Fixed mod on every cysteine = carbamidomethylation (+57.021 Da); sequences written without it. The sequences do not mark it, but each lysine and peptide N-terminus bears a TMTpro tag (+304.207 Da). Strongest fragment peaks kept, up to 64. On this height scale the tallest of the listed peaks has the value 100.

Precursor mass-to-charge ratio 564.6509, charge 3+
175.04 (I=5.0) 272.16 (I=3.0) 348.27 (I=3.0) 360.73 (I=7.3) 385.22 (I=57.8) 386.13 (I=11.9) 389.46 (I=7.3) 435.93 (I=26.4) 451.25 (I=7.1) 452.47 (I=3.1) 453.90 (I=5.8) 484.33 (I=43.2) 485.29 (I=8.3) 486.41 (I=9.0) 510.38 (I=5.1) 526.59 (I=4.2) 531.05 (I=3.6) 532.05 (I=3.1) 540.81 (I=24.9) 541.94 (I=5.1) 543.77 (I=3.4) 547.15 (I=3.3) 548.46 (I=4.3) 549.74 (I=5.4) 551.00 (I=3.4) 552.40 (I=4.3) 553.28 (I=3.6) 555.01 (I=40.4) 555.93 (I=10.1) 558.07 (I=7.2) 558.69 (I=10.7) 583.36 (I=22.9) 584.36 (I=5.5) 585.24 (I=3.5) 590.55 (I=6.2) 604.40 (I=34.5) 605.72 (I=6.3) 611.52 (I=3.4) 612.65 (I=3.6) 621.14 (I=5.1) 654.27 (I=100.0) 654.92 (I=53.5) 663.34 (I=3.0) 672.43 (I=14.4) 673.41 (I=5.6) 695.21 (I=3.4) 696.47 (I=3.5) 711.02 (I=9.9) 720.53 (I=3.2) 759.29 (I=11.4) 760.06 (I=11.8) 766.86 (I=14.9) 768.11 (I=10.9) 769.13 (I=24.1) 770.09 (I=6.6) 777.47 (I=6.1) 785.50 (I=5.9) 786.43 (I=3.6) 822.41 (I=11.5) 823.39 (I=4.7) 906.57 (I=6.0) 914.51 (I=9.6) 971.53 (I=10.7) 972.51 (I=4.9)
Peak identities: 175.04 y1 +R, 272.16 y2 +P, 385.22 y3 +I, 484.33 y4 +V, 583.36 y5 +V, 720.53 y6 +H, 360.73 y6^2, 777.47 y7 +G, 906.57 y8 +E, 453.90 y8^2, 510.38 y9^2 +I, 672.43 b3 +YGF, 785.50 b4 +I, 914.51 b5 +E, 971.53 b6 +G, 486.41 b6^2, 555.01 b7^2 +H, 604.40 b8^2 +V, 759.29 b11^2 +VIP, 654.27 b9^2 or b3-H2O, 558.69 precursor-H2O^3, 386.13 y3 iso1, 485.29 y4 iso1, 584.36 y5 iso1, 673.41 b3 iso1, 786.43 b4 iso1, 972.51 b6 iso1
Suggested sequence: YGFIEGHVVIPR with an M+1 precursor
Est. probability: 0.85
Not ruled out: anything else - 0.15
Elemental formula: C74[13C]7H124N18[15N]2O19
Monoisotopic mass: 1689.9527 Da
Protein match: CD44 antigen (CD44, P16070)
Residues: 79-90
Order not fixed by the main ion series: Y1-F3

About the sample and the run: The origin of the sample is Homo sapiens. Enzymatic digestion was performed using trypsin. Instrument = Orbitrap Fusion; fragmentation = CID. Expect fragment mass errors of up to 0.5 m/z.